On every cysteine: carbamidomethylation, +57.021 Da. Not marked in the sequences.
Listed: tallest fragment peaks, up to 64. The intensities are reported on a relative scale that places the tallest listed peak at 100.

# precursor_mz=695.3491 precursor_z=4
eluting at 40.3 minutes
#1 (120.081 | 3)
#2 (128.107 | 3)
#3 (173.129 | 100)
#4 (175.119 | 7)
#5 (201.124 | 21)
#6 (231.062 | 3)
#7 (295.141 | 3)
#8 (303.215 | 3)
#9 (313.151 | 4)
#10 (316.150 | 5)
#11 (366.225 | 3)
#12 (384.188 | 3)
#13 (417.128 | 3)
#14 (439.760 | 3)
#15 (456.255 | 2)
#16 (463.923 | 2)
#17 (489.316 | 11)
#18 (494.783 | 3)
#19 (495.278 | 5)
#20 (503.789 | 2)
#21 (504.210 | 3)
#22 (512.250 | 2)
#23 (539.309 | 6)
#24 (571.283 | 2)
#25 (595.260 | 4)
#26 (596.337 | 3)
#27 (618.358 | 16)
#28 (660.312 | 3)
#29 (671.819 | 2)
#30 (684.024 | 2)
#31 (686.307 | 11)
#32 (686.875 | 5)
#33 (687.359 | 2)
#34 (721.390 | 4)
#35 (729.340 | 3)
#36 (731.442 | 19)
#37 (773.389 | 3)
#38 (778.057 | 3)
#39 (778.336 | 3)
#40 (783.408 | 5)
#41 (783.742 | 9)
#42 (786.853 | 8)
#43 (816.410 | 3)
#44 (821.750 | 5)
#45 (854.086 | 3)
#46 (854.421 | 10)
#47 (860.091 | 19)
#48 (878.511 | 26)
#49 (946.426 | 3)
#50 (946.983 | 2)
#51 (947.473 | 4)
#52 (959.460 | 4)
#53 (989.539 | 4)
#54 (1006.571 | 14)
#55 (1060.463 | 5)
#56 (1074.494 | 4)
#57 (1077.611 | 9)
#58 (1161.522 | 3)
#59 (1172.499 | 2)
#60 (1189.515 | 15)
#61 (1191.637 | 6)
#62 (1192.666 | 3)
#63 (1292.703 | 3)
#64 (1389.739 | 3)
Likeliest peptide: SLDDGELRPYNEPTNAQFLESVKR, near certain
Modified residues: none
Chemical formula: C120H188N34O42
Monoisotopic mass: 2777.3620 Da
Share of listed intensity explained: 73%
Backbone bonds with an ion: 15 of 23
Source protein: UBX domain-containing protein 2B (UBXN2B, Q14CS0)
Location: 154-177
Taxon: Homo sapiens
Precursor neutral mass: 2777.367 Da
Order taken from the database: S1-L2, G5-E6, L7-R8, P9-E12, T14-N15, S21-V22
Peaks accounted for:
#1 (120.081 | 3) <F immonium>
#2 (128.107 | 3) <n/a>
#3 (173.129 | 100) <a2>
#4 (175.119 | 7) <y1>
#5 (201.124 | 21) <b2>
#6 (231.062 | 3) <int. DD>
#7 (295.141 | 3) <int. PTN-H2O>
#8 (303.215 | 3) <y2>
#9 (313.151 | 4) <int. PTN>
#10 (316.150 | 5) <b3>
#11 (366.225 | 3) <y6²⁺>
#12 (384.188 | 3) <int. PTNA>
#13 (417.128 | 3) <int. DDGE>
#14 (439.760 | 3) <y7²⁺>
#15 (456.255 | 2) <int. GELR>
#16 (463.923 | 2) <y12³⁺>
#17 (489.316 | 11) <y4>
#18 (494.783 | 3) <y8-H2O²⁺>
#19 (495.278 | 5) <y8-NH3²⁺>
#20 (503.789 | 2) <y8²⁺>
#21 (504.210 | 3) <int. PYNE>
#22 (512.250 | 2) <int. PTNAQ>
#23 (539.309 | 6) <y9²⁺>
#24 (571.283 | 2) <n/a>
#25 (595.260 | 4) <n/a>
#26 (596.337 | 3) <n/a>
#27 (618.358 | 16) <y5>
#28 (660.312 | 3) <n/a>
#29 (671.819 | 2) <n/a>
#30 (684.024 | 2) <n/a>
#31 (686.307 | 11) <n/a>
#32 (686.875 | 5) <n/a>
#33 (687.359 | 2) <n/a>
#34 (721.390 | 4) <y18³⁺>
#35 (729.340 | 3) <n/a>
#36 (731.442 | 19) <y6>
#37 (773.389 | 3) <n/a>
#38 (778.057 | 3) <n/a>
#39 (778.336 | 3) <n/a>
#40 (783.408 | 5) <y20³⁺>
#41 (783.742 | 9) <y20³⁺ iso1>
#42 (786.853 | 8) <n/a>
#43 (816.410 | 3) <n/a>
#44 (821.750 | 5) <y21³⁺>
#45 (854.086 | 3) <n/a>
#46 (854.421 | 10) <n/a>
#47 (860.091 | 19) <y22³⁺>
#48 (878.511 | 26) <y7>
#49 (946.426 | 3) <n/a>
#50 (946.983 | 2) <y16²⁺>
#51 (947.473 | 4) <n/a>
#52 (959.460 | 4) <n/a>
#53 (989.539 | 4) <y8-NH3>
#54 (1006.571 | 14) <y8>
#55 (1060.463 | 5) <n/a>
#56 (1074.494 | 4) <n/a>
#57 (1077.611 | 9) <y9>
#58 (1161.522 | 3) <n/a>
#59 (1172.499 | 2) <n/a>
#60 (1189.515 | 15) <n/a>
#61 (1191.637 | 6) <n/a>
#62 (1192.666 | 3) <n/a>
#63 (1292.703 | 3) <y11>
#64 (1389.739 | 3) <n/a>

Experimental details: The sample under study is from Homo sapiens. The spectra were recorded with HCD fragmentation.